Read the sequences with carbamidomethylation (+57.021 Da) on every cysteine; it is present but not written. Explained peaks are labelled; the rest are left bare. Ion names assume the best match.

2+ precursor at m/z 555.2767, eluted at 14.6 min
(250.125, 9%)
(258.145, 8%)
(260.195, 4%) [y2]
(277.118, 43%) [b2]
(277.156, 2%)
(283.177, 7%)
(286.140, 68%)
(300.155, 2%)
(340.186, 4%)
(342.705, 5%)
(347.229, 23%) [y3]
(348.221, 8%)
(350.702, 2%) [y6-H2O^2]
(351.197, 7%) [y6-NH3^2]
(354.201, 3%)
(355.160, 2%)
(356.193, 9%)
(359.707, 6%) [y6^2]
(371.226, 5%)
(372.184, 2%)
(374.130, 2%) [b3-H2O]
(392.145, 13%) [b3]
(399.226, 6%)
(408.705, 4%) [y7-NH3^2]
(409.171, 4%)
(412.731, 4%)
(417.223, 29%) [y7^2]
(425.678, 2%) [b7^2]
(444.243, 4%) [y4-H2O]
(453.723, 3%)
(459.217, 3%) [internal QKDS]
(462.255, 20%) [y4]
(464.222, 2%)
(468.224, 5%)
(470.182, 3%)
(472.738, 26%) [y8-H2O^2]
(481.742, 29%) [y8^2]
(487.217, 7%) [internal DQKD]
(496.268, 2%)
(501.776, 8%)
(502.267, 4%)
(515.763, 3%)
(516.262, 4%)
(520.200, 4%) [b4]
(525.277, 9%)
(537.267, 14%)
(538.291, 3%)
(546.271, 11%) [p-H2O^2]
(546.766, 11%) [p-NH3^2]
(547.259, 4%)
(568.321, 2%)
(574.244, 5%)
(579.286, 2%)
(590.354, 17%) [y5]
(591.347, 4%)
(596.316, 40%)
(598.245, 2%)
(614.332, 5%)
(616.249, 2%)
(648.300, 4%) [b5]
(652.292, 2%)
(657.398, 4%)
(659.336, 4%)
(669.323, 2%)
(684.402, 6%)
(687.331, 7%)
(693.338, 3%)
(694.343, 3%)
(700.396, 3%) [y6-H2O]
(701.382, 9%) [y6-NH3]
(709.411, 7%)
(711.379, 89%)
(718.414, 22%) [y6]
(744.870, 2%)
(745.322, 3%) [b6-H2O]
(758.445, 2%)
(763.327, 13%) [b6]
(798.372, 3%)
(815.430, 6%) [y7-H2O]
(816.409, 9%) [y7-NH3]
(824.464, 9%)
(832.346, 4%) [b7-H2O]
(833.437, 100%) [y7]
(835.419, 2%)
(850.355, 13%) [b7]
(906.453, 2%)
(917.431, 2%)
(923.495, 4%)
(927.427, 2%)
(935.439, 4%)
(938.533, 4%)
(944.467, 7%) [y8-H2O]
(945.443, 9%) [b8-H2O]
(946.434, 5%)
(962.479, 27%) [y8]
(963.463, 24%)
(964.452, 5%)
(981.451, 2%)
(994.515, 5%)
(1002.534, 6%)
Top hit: FEDQKDSIK
Certainty: secure, 99%
Alternative assignments: none in contention
Intensity explained: 51%
Bonds covered: 7 of 8
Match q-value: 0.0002
Protein's organism: Myxococcus xanthus
Measured neutral mass: 1108.539 Da
Termini: one end was not made by the enzyme

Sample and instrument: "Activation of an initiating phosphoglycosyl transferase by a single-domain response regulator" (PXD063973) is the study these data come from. Sampled organism(s): Myxococcus xanthus DK 1622. The sample: strain: DK1622 background; material: cells. The sample was digested using trypsin. Run on Orbitrap Exploris 480, fragmented with HCD.